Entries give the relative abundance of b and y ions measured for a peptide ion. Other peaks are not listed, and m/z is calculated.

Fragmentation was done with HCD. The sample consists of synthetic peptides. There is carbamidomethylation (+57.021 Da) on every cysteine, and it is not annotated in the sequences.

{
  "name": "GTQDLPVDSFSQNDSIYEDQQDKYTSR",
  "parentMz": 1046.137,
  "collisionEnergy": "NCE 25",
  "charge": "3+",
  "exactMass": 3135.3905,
  "mzs": [1311.583, 515.246, 402.162, 1213.523, 1156.009, 1038.959, 1425.639, 1112.493, 1368.125, 1263.057, 654.357, 1025.501, 363.199, 1432.634, 526.262, 287.135, 716.821, 931.414, 1632.750, 1140.528, 159.076, 995.443, 1269.571, 816.879, 711.367, 769.384, 913.426, 175.119, 262.151, 612.299, 570.768, 874.392, 635.289, 513.254, 897.442, 826.394, 1481.647, 1147.527, 1489.668, 1545.718, 773.363, 327.682],
  "intensities": [100, 28, 22, 11, 9, 8, 6, 4, 4, 4, 4, 4, 3, 3, 3, 2, 2, 2, 2, 2, 2, 2, 2, 1, 1, 1, 1, 1, 1, 1, 1, 1, 1, 1, 1, 1, 1, 1, 1, 1, 1, 1],
  "annotation": ["y22^2", "b5", "b4", "y20^2", "y19^2", "y17^2", "y24^2", "y18^2", "y23^2", "y21^2", "y5", "y8", "y3", "y11", "y4", "b3", "y11^2", "y15^2", "y13", "y9", "b2", "y16^2", "y10", "y13^2", "b7", "y6", "b9", "y1", "y2", "b6", "y9^2", "y14^2", "y10^2", "y8^2", "y7", "b8", "b26^2", "b11", "y25^2", "y12", "y12^2", "y5^2"]
}

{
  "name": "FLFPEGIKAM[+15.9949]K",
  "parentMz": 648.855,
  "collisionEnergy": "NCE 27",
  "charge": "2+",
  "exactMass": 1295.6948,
  "mzs": [889.481, 518.778, 261.160, 445.244, 1036.550, 408.228, 663.386, 792.428, 493.280, 575.320, 147.113, 365.185, 1150.597, 294.148, 634.324, 396.718, 505.281, 606.364, 804.429, 691.345],
  "intensities": [100, 86, 84, 63, 22, 16, 9, 6, 5, 4, 3, 3, 2, 1, 1, 1, 1, 1, 1, 1],
  "annotation": ["y8", "y9^2", "b2", "y8^2", "y9", "b3", "y6", "y7", "y4", "y10^2", "y1", "y3", "b10", "y2", "b5", "y7^2", "b4", "y5", "b7", "b6"]
}

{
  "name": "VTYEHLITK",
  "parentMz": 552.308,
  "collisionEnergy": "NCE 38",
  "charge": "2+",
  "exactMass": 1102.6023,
  "mzs": [248.160, 611.388, 740.430, 147.113, 474.329, 903.493, 361.245, 201.123, 1004.541, 630.288, 452.250, 502.774, 743.372, 306.197, 370.719, 856.456, 364.187],
  "intensities": [100, 82, 69, 67, 59, 58, 52, 51, 37, 34, 27, 25, 23, 13, 6, 3, 2],
  "annotation": ["y2", "y5", "y6", "y1", "y4", "y7", "y3", "b2", "y8", "b5", "y7^2", "y8^2", "b6", "y5^2", "y6^2", "b7", "b3"]
}

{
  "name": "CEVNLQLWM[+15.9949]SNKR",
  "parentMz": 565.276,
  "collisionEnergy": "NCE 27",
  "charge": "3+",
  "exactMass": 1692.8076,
  "mzs": [702.874, 653.340, 290.081, 596.319, 651.324, 767.396, 389.149, 950.488, 837.404, 539.777, 175.119, 419.205, 616.276],
  "intensities": [100, 70, 36, 27, 18, 16, 13, 12, 12, 10, 10, 7, 7],
  "annotation": ["y11^2", "y10^2", "b2", "y9^2", "y5", "y12^2", "b3", "y7", "y6", "y8^2", "y1", "y6^2", "b5"]
}

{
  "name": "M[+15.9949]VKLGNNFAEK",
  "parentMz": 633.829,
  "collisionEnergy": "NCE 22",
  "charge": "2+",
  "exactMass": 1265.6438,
  "mzs": [892.452, 779.368, 510.777, 1020.547, 247.111, 1120.546, 147.113, 488.290, 991.503, 276.155, 446.730, 560.776, 460.737, 375.206, 347.193, 560.311, 608.304, 494.261, 496.255, 722.347],
  "intensities": [100, 69, 68, 55, 43, 35, 34, 31, 28, 25, 16, 16, 15, 15, 14, 9, 9, 9, 9, 9],
  "annotation": ["y8", "y7", "y9^2", "y9", "b2", "b10", "y1", "b4", "b9", "y2", "y8^2", "b10^2", "b8^2", "b3", "y3", "y10^2", "y5", "y4", "b9^2", "y6"]
}

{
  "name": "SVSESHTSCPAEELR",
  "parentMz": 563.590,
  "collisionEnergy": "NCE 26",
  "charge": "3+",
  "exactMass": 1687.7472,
  "mzs": [751.831, 714.378, 187.108, 357.693, 643.793, 546.288, 1062.488, 961.441, 708.315, 617.325, 600.277, 975.384, 288.203, 874.409, 417.246, 801.365, 175.119, 274.140, 437.708, 815.353, 728.321, 536.722, 1199.547, 488.195, 1143.474],
  "intensities": [100, 17, 15, 9, 7, 6, 4, 4, 3, 3, 3, 3, 3, 2, 2, 1, 1, 1, 1, 1, 1, 1, 1, 1, 1],
  "annotation": ["y13^2", "y6", "b2", "y6^2", "y11^2", "y4", "y9", "y8", "y12^2", "y5", "y10^2", "b9", "y2", "y7", "y3", "y14^2", "y1", "b3", "y7^2", "b8", "b7", "b10^2", "y10", "b9^2", "b11"]
}

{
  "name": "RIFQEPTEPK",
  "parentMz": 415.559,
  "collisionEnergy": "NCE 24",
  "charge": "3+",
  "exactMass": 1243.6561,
  "mzs": [571.309, 545.319, 417.261, 286.158, 244.166, 674.362, 270.192, 273.163, 474.256, 700.351, 147.113, 337.685, 373.208, 828.410],
  "intensities": [100, 63, 49, 36, 28, 27, 25, 10, 10, 9, 4, 3, 3, 1],
  "annotation": ["y5", "b4", "b3", "y5^2", "y2", "b5", "b2", "b4^2", "y4", "y6", "y1", "b5^2", "y3", "y7"]
}

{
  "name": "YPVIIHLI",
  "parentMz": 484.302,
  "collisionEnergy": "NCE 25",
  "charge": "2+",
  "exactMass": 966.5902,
  "mzs": [402.771, 707.481, 608.413, 723.419, 261.123, 804.534, 362.213, 418.755, 382.245, 495.329, 245.186, 360.192, 586.360, 836.503, 473.276, 132.102, 354.244],
  "intensities": [100, 26, 17, 15, 15, 15, 14, 11, 9, 8, 8, 5, 3, 2, 2, 2, 1],
  "annotation": ["y7^2", "y6", "y5", "b6", "b2", "y7", "b6^2", "b7^2", "y3", "y4", "y2", "b3", "b5", "b7", "b4", "y1", "y6^2"]
}

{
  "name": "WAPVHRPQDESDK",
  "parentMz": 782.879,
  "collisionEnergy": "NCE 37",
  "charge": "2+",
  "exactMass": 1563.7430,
  "mzs": [654.321, 147.113, 818.353, 258.124, 1111.513, 974.454, 1307.634, 478.214, 556.260, 262.140, 689.839, 349.172],
  "intensities": [100, 27, 26, 26, 25, 24, 23, 22, 21, 12, 10, 9],
  "annotation": ["y11^2", "y1", "y7", "b2", "y9", "y8", "y11", "y4", "y9^2", "y2", "y12^2", "y3"]
}

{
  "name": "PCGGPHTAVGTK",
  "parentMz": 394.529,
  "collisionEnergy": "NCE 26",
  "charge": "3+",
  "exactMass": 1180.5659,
  "mzs": [542.764, 462.749, 576.335, 147.113, 354.150, 475.287, 303.626, 389.669, 305.182, 258.091, 404.250, 469.186, 405.727, 467.714, 372.134, 439.203, 248.160, 434.238, 713.394, 606.245, 810.447, 518.237, 934.420, 357.201],
  "intensities": [100, 46, 38, 23, 22, 20, 20, 17, 15, 14, 12, 11, 11, 10, 9, 8, 7, 7, 6, 5, 4, 3, 3, 2],
  "annotation": ["y11^2", "y10^2", "y6", "y1", "b7^2", "y5", "b6^2", "b8^2", "y3", "b2", "y4", "b5", "y8^2", "b10^2", "b4", "b9^2", "y2", "y9^2", "y7", "b6", "y8", "b11^2", "b10", "y7^2"]
}

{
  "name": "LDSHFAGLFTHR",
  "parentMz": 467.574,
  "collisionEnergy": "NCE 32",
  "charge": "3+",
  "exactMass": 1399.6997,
  "mzs": [413.226, 560.294, 728.336, 801.437, 175.119, 948.505, 730.399, 312.178, 644.315, 543.286, 280.651, 841.420, 207.116, 586.802, 600.278, 453.209, 229.118, 673.378, 671.315, 156.593, 474.756, 401.222, 337.193, 365.703, 988.489, 364.672, 300.642, 227.108, 316.150, 1085.564],
  "intensities": [100, 91, 46, 41, 37, 35, 35, 33, 24, 24, 23, 17, 13, 11, 11, 11, 11, 8, 6, 6, 5, 4, 4, 3, 2, 1, 1, 1, 1, 1],
  "annotation": ["y3", "y4", "b7", "y7", "y1", "y8", "y6", "y2", "y11^2", "y9^2", "y4^2", "b8", "y3^2", "y10^2", "b5", "b4", "b2", "y5", "b6", "y2^2", "y8^2", "y7^2", "y5^2", "y6^2", "b9", "b7^2", "b5^2", "b4^2", "b3", "y9"]
}